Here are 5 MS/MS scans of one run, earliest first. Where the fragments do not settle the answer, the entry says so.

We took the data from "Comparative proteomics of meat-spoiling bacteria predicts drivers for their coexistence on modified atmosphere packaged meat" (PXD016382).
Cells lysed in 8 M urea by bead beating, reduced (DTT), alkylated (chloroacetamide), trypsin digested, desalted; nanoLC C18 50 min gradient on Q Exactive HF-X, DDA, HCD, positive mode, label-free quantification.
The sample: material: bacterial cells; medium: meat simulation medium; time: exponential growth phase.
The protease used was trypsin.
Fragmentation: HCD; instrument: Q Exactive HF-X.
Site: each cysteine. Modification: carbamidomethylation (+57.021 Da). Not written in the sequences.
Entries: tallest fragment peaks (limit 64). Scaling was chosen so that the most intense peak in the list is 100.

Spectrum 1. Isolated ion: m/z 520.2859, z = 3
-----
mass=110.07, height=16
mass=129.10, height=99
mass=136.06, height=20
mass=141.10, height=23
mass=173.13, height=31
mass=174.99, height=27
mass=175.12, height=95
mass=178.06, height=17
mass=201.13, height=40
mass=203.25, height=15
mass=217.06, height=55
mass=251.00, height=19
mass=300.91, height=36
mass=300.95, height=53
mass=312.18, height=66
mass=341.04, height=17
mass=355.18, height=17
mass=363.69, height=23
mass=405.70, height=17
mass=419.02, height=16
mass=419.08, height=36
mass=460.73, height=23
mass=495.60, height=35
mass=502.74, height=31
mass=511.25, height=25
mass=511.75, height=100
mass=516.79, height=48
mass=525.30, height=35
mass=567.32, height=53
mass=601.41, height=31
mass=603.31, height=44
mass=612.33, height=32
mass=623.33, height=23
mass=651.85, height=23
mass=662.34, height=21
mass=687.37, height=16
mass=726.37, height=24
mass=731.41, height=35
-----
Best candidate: none found

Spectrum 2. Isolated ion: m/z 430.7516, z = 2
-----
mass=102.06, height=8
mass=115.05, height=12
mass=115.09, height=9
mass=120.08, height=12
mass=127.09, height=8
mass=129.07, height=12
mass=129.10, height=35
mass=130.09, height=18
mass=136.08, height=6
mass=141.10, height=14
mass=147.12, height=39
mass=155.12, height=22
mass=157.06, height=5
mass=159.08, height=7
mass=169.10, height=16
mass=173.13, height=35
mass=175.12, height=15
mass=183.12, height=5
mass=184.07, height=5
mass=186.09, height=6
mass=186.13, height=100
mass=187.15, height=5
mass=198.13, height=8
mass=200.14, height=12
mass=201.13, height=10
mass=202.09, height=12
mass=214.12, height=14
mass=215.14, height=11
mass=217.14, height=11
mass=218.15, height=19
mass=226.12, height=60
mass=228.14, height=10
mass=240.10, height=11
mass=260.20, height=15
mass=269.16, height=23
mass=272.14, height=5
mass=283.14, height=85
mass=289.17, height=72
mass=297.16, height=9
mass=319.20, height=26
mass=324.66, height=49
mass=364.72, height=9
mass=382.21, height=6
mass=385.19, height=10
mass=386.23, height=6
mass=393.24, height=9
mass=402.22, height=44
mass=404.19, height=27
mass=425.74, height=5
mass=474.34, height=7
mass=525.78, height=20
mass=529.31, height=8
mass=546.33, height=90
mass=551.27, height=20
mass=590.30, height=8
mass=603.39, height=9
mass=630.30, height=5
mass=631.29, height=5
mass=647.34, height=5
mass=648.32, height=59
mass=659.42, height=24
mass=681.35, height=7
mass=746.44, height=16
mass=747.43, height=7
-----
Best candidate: GGSINLTAK
Chance of being right: 0.95
Competing matches: none in contention
Calculated mass: 859.4763 Da
Matched intensity: 27%
Assignments:
-----
mass=102.06, height=8 unassigned
mass=115.05, height=12 b2
mass=115.09, height=9 unassigned
mass=120.08, height=12 unassigned
mass=127.09, height=8 unassigned
mass=129.07, height=12 unassigned
mass=129.10, height=35 y1-H2O
mass=130.09, height=18 y1-NH3
mass=136.08, height=6 unassigned
mass=141.10, height=14 unassigned
mass=147.12, height=39 y1
mass=155.12, height=22 unassigned
mass=157.06, height=5 unassigned
mass=159.08, height=7 unassigned
mass=169.10, height=16 unassigned
mass=173.13, height=35 unassigned
mass=175.12, height=15 unassigned
mass=183.12, height=5 unassigned
mass=184.07, height=5 b3-H2O
mass=186.09, height=6 unassigned
mass=186.13, height=100 unassigned
mass=187.15, height=5 unassigned
mass=198.13, height=8 unassigned
mass=200.14, height=12 y2-H2O
mass=201.13, height=10 y2-NH3
mass=202.09, height=12 b3
mass=214.12, height=14 unassigned
mass=215.14, height=11 unassigned
mass=217.14, height=11 unassigned
mass=218.15, height=19 y2
mass=226.12, height=60 unassigned
mass=228.14, height=10 unassigned
mass=240.10, height=11 unassigned
mass=260.20, height=15 unassigned
mass=269.16, height=23 unassigned
mass=272.14, height=5 unassigned
mass=283.14, height=85 unassigned
mass=289.17, height=72 unassigned
mass=297.16, height=9 b4-H2O
mass=319.20, height=26 y3
mass=324.66, height=49 unassigned
mass=364.72, height=9 y7-H2O++
mass=382.21, height=6 unassigned
mass=385.19, height=10 unassigned
mass=386.23, height=6 unassigned
mass=393.24, height=9 y8-H2O++
mass=402.22, height=44 unassigned
mass=404.19, height=27 unassigned
mass=425.74, height=5 unassigned
mass=474.34, height=7 unassigned
mass=525.78, height=20 unassigned
mass=529.31, height=8 y5-NH3
mass=546.33, height=90 y5
mass=551.27, height=20 unassigned
mass=590.30, height=8 unassigned
mass=603.39, height=9 unassigned
mass=630.30, height=5 unassigned
mass=631.29, height=5 unassigned
mass=647.34, height=5 unassigned
mass=648.32, height=59 unassigned
mass=659.42, height=24 y6
mass=681.35, height=7 unassigned
mass=746.44, height=16 unassigned
mass=747.43, height=7 unassigned
-----

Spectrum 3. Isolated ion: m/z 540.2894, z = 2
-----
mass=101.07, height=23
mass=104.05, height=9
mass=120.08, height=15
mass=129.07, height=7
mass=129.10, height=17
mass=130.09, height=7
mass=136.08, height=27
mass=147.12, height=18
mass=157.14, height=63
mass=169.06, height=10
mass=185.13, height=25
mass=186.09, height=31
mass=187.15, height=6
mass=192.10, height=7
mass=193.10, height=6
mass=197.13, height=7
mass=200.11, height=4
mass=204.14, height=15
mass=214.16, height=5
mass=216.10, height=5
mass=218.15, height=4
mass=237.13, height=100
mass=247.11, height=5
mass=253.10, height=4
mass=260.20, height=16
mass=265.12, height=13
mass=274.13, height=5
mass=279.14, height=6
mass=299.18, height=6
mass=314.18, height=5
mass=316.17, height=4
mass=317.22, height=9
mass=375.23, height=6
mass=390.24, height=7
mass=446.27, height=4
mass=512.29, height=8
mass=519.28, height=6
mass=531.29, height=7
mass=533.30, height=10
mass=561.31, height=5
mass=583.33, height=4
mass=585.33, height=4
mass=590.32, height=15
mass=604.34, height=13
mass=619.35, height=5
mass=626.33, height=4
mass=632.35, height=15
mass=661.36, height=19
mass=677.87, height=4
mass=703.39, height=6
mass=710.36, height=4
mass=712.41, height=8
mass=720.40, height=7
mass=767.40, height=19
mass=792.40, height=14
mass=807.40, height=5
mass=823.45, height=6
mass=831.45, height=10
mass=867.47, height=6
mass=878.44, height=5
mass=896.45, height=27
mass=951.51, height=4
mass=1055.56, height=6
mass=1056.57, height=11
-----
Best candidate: no reliable match

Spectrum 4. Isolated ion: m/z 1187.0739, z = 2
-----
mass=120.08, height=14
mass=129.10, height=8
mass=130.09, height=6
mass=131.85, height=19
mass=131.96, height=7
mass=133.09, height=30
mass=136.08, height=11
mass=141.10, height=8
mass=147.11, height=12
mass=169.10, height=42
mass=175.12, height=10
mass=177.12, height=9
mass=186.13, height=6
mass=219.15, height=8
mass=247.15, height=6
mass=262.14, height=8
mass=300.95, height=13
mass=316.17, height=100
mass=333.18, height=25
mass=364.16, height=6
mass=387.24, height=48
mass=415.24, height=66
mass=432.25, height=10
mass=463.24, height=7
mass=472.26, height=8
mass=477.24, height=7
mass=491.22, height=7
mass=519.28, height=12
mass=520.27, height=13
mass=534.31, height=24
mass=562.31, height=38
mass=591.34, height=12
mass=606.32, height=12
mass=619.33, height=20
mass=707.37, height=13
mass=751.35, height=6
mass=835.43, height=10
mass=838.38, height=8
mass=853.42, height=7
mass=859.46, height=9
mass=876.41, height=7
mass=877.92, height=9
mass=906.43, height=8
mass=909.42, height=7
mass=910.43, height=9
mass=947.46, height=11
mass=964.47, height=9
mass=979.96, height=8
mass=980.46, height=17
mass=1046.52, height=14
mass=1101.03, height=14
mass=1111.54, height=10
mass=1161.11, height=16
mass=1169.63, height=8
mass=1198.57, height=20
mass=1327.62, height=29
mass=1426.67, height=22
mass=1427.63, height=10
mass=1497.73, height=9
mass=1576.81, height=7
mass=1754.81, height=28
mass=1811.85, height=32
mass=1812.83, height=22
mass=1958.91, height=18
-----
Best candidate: unassigned

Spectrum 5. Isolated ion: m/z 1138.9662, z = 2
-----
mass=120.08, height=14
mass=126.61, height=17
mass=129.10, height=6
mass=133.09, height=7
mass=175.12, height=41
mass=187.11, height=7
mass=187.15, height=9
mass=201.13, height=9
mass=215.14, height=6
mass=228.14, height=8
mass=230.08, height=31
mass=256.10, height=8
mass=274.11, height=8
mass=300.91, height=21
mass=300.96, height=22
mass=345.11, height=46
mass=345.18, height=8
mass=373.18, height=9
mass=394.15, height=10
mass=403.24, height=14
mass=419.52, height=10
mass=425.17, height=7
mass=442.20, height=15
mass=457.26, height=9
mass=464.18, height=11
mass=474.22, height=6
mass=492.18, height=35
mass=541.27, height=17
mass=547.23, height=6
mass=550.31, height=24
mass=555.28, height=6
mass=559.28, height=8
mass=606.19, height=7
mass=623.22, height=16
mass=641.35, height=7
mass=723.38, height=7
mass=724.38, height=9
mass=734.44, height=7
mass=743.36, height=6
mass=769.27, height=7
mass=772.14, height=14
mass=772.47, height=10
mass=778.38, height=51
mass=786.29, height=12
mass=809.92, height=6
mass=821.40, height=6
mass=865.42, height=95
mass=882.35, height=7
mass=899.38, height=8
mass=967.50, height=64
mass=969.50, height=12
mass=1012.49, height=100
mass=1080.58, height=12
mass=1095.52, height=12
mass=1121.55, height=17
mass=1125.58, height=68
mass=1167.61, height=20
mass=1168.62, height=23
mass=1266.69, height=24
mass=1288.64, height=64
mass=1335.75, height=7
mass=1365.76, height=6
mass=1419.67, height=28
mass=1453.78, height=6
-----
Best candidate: unidentified